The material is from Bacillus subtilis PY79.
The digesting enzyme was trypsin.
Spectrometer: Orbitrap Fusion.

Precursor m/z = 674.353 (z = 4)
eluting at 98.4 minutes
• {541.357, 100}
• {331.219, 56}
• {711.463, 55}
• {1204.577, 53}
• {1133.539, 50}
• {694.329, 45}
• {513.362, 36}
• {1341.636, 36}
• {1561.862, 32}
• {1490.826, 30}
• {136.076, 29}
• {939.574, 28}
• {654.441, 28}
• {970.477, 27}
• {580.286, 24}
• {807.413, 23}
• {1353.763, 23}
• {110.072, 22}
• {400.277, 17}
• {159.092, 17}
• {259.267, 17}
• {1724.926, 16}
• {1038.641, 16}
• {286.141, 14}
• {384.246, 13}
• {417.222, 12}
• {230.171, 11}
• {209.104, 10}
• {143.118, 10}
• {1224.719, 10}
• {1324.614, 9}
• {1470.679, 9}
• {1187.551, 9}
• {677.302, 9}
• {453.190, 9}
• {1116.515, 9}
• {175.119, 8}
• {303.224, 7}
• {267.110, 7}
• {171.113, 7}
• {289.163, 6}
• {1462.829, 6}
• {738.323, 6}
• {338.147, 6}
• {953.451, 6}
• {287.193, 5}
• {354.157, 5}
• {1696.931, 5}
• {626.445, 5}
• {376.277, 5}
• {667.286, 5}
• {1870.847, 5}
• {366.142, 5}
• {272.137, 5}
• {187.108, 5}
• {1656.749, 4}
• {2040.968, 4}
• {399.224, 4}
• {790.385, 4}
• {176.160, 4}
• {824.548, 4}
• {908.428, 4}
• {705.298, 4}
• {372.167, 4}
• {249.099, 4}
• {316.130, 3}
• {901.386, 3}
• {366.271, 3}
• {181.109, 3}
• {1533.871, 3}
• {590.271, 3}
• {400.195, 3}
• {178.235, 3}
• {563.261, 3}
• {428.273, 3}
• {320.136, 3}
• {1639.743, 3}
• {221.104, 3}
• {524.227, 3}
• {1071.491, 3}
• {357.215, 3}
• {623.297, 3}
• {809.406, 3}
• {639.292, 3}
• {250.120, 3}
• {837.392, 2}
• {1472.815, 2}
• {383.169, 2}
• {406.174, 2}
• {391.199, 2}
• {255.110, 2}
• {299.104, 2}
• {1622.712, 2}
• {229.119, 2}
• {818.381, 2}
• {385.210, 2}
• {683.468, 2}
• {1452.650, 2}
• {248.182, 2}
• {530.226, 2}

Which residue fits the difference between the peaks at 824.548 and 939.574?
A gap of 115.026 fits aspartate (D), residue mass 115.027.

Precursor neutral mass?
Multiplying (m/z − 1.00728) by 4 gives a neutral mass of 2693.383 Da.

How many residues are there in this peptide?
20 residues long.

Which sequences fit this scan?
[TMT6plex]-TPILGLDVWEHAYYLNYQNR
ID confidence: 99%

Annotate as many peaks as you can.
541.357 (b(3)+), 331.219 (b(1)+), 711.463 (b(5)+), 1204.577 (y(9)+), 1133.539 (y(8)+), 694.329 (y(5)+), 513.362 (a(3)+), 1341.636 (y(10)+), 1561.862 (b(12)+), 1490.826 (b(11)+), 136.076 (immonium Y), 939.574 (b(7)+), 654.441 (b(4)+), 970.477 (y(7)+), 580.286 (y(4)+), 807.413 (y(6)+), 1353.763 (b(10)+), 110.072 (immonium H), 400.277 (a(2)+), 159.092 (immonium W), 1724.926 (b(13)+), 1038.641 (b(8)+), 286.141 (int(GLD)), 417.222 (y(3)+), 230.171 (intact tag), 209.104 (int(HA)), 143.118 (int(LG-CO)), 1224.719 (b(9)+), 1324.614 (y(10)-NH3+), 1470.679 (y(11)+), 1187.551 (y(9)-NH3+), 677.302 (y(5)-NH3+), 453.190 (int(WEH)), 1116.515 (y(8)-NH3+), 175.119 (y(1)+), 303.224 (a(1)+), 267.110 (int(EH)), 171.113 (int(LG)), 289.163 (y(2)+), 1462.829 (a(11)+), 338.147 (int(EHA)), 953.451 (y(7)-NH3+), 1696.931 (a(13)+), 626.445 (a(4)+), 1870.847 (y(14)+), 272.137 (y(2)-NH3+), 1656.749 (y(12)+), 2040.968 (y(16)+), 399.224 (int(LGLD)), 790.385 (y(6)-NH3+), 824.548 (b(6)+), 372.167 (int(HAY)), 249.099 (int(EH-H2O)), 316.130 (int(WE)), 181.109 (int(HA-CO)), 1533.871 (a(12)+), 400.195 (y(3)-NH3+), 563.261 (y(4)-NH3+), 428.273 (b(2)+), 320.136 (int(EHA-H2O)), 1639.743 (y(12)-NH3+), 524.227 (int(WEHA)), 1472.815 (b(11)-H2O+), 406.174 (int(NYQ)), 391.199 (int(YLN)), 229.119 (int(LD)), 385.210 (int(GLDV)), 683.468 (a(5)+), 530.226 (int(DVWE))

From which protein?
Superoxide dismutase [Mn] (sodA, P54375), residues 158 to 177.

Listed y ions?
y1, y2, y3, y4, y5, y6, y7, y8, y9, y10, y11, y12, y14 and y16.